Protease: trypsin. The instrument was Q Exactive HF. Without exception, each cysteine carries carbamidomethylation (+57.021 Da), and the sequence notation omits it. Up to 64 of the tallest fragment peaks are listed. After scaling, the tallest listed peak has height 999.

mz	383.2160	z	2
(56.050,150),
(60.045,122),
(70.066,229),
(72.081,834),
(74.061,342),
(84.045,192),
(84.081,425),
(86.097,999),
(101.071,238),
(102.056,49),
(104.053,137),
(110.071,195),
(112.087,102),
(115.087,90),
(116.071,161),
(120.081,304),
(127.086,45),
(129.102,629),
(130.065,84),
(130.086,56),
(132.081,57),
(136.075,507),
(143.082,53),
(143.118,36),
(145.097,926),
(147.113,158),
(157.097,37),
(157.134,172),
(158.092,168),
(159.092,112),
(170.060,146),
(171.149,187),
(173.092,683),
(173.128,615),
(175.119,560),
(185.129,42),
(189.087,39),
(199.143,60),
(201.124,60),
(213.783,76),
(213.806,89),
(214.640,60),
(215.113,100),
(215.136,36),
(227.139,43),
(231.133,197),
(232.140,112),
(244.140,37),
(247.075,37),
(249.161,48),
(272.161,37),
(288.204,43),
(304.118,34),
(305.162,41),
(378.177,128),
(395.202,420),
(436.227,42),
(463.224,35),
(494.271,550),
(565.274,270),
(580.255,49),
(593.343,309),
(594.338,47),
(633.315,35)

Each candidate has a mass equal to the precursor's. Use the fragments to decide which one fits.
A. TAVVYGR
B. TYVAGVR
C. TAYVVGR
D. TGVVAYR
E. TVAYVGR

A
Number of matched b and y ions: 7 for A, 1 for B, 4 for C, 1 for D and 5 for E.

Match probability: 99%
Interpreted peaks:
72.08	V immonium
74.06	a1
112.09	R-NH3 immonium
136.08	Y immonium
145.10	a2
158.09	y1-NH3
171.15	internal VV-CO
173.09	b2
175.12	y1
199.14	internal VV
215.11	y2-NH3
232.14	y2
272.16	b3
378.18	y3-NH3
395.20	y3
494.27	y4
593.34	y5